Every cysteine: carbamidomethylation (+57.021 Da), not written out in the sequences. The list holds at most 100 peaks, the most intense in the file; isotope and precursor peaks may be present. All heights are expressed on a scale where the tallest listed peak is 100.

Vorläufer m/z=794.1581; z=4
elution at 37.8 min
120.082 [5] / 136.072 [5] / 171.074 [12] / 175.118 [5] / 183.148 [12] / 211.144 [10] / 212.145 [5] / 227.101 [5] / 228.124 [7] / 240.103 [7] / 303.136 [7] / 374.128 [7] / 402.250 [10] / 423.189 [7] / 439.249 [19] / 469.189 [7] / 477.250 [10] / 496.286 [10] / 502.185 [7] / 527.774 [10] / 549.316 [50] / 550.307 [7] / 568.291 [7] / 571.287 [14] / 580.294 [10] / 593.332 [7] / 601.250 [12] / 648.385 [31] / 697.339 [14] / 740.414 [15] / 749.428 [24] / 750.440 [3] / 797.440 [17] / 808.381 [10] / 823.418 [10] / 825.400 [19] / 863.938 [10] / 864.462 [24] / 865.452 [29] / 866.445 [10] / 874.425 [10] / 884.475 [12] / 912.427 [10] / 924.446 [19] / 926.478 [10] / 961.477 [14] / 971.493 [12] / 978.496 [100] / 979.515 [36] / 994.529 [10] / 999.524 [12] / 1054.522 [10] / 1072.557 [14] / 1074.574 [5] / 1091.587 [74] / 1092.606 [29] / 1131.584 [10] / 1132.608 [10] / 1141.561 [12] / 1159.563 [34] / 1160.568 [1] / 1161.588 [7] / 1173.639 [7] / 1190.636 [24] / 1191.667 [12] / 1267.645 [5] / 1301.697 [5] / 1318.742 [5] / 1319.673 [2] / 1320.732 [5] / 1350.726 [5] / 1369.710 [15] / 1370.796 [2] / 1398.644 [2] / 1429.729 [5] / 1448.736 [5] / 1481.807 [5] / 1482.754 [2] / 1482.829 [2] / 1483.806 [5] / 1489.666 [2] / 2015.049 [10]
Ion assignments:
120.082  imm F
175.118  y1
183.148  PI-CO internal
211.144  PI internal
227.101  EP internal
402.250  y3
477.250  b9-H2O(2+)
496.286  b4
527.774  b10-H2O(2+)
549.316  y4
571.287  b11-H2O(2+)
580.294  b11(2+)
593.332  b5
648.385  y5
697.339  PIIDEE internal
740.414  b6
749.428  y6
797.440  b7
863.938  b16(2+)
864.462  y7
866.445  b8-H2O
884.475  b8
961.477  y8-NH3
971.493  b9
978.496  y8
999.524  y17-NH3(2+)
1054.522  b10-H2O
1072.557  b10
1074.574  y9-NH3
1091.587  y9
1131.584  a11
1141.561  b11-H2O
1159.563  b11
1160.568  b11 isotope
1173.639  y10-NH3
1190.636  y10
1301.697  y11-NH3
1369.710  b13
1429.729  y12-H2O
2015.049  y17
Top candidate: RPIEPFGSSTSPIIDEEQVINDTVFNLR - 99%
Molecular formula: C140H221N37O47
Precursor mass error: -0.2 ppm
Explained intensity: 64%
Neutral mass: 3172.603 Da
Order not fixed by the main ion series: R1-E4, P12-I13, I14-E16, E17-Q18, N26-L27

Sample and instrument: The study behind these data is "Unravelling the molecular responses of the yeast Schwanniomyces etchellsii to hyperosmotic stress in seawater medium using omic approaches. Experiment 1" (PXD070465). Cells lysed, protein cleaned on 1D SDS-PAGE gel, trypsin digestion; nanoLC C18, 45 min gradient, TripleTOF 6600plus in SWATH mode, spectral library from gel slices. Sample details: organism: Schwanniomyces etchellsii; strain: CECT 11406; material: yeast cells. Digest: trypsin. Spectra were acquired on TripleTOF 6600+.